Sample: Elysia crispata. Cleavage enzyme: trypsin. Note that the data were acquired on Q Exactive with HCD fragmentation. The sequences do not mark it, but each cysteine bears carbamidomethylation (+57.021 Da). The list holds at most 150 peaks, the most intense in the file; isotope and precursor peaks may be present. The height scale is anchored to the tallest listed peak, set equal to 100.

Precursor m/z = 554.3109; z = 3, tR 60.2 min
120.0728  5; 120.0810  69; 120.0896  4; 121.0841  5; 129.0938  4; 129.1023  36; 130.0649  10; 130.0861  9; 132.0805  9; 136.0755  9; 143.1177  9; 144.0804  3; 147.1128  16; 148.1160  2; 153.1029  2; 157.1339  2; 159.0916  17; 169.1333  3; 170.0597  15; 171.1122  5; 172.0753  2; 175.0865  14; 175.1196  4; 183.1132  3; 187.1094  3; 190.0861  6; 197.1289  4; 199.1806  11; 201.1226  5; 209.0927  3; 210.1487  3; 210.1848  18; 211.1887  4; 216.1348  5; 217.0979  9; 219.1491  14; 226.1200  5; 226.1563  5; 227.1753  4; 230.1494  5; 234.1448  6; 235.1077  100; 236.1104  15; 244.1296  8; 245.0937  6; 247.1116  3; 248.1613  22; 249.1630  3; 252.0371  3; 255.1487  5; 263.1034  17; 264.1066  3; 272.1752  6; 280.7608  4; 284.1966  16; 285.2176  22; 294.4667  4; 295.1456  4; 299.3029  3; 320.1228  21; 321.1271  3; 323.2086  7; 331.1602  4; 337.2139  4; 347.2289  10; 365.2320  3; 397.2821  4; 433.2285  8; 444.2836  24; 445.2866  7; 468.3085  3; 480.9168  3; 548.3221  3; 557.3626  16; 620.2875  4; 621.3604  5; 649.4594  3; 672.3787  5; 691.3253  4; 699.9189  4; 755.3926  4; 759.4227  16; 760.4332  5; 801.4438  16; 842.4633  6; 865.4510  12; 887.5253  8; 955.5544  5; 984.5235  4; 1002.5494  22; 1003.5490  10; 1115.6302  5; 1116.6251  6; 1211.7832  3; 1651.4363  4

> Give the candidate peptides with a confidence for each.
DFGLIIDKSDLPVTK, 99%

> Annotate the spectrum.
imm F	120.0810
imm F+i	121.0841
y_1-H2O	129.1023
y_1-NH3	130.0861
internal GL-CO	143.1177
y_1	147.1128
y_1+i	148.1160
internal PV-CO	169.1333
internal GL	171.1122
internal VT-H2O	183.1132
internal PV	197.1289
internal LI-CO	199.1806
internal VT	201.1226
internal KS	216.1348
internal LI	227.1753
y_2-H2O	230.1494
a_2	235.1077
a_2+i	236.1104
internal DK	244.1296
b_2-H2O	245.0937
y_2	248.1613
y_2+i	249.1630
b_2	263.1034
b_2+i	264.1066
internal GLI	284.1966
b_3	320.1228
b_3+i	321.1271
internal DKS	331.1602
y_3	347.2289
internal GLII	397.2821
y_4	444.2836
y_4+i	445.2866
y_5	557.3626
y_13^2	699.9189
y_7	759.4227
y_8	887.5253
y_9-H2O	984.5235
y_9	1002.5494
y_9+i	1003.5490
y_10	1115.6302
y_10+i	1116.6251

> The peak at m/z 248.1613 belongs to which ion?
Peak at m/z 248.1613, assigned y_2: the last 2 residues (TK), charge 1+.

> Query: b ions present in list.
b2 and b3.

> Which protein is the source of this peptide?
Uncharacterized protein (RRG08_036876, A0AAE1AZJ1), residues 230 to 244.